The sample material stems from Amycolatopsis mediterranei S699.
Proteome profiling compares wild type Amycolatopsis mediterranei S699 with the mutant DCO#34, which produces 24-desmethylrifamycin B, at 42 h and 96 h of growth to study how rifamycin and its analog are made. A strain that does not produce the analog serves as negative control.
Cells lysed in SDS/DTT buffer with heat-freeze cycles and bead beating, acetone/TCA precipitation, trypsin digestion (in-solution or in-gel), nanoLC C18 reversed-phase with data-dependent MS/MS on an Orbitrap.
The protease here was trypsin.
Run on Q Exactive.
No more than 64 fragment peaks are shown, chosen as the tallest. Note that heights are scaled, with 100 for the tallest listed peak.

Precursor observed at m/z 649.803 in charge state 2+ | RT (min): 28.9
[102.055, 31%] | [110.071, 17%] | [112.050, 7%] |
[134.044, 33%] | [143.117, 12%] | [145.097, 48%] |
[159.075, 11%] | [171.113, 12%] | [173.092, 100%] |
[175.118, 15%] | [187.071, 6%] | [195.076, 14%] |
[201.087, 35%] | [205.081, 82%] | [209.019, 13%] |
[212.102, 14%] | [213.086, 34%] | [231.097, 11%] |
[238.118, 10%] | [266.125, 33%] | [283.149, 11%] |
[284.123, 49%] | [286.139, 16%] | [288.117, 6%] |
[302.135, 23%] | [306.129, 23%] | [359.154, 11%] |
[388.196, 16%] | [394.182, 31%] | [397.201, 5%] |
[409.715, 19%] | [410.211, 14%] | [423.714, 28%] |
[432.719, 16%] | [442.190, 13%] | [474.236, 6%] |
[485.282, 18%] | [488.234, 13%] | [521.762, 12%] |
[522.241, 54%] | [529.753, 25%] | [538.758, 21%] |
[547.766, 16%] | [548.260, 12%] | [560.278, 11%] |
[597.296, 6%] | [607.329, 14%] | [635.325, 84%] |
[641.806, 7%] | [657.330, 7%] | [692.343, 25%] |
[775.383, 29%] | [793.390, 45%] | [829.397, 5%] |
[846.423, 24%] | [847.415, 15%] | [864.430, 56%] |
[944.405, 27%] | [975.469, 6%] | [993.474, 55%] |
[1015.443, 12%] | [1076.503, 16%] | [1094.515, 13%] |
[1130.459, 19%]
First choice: GAHQQIGTAETAD
Match confidence: 99%
PTMs: none
Elemental formula: C52H83N17O22
Matched intensity: 78%
Backbone bonds with an ion: 10 of 12
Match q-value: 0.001
Neutral mass: 1297.591 Da
Specificity: one end was not made by the enzyme
Residues whose order the peaks leave open: G1-H3
Identified fragments: 173.09 TA internal | 635.33 b6 | 205.08 y2 | 864.43 b9 | 993.47 b10 | 522.24 b5 | 284.12 TAE-H2O internal | 145.10 TA-CO internal | 793.39 b8 | 201.09 AE internal | 213.09 ET-H2O internal | 266.13 b3 | 134.04 y1 | 102.06 immonium E | 394.18 b4 | 775.38 b8-H2O | 423.71 b9-H2O 2+ | 692.34 b7 | 846.42 b9-H2O | 306.13 y3 | 302.14 TAE internal | 538.76 b11-H2O 2+ | 110.07 immonium H | 1076.50 b11-H2O | 547.77 b11 2+ | 432.72 b9 2+ | 388.20 b8-H2O 2+ | 607.33 a6 | 1094.52 b11 | 488.23 b10-H2O 2+ | 143.12 IG-CO internal | 171.11 IG internal | 231.10 ET internal | 159.08 GT internal | 359.15 GTAE internal | 187.07 y2-H2O | 288.12 y3-H2O | 975.47 b10-H2O | 397.20 b8 2+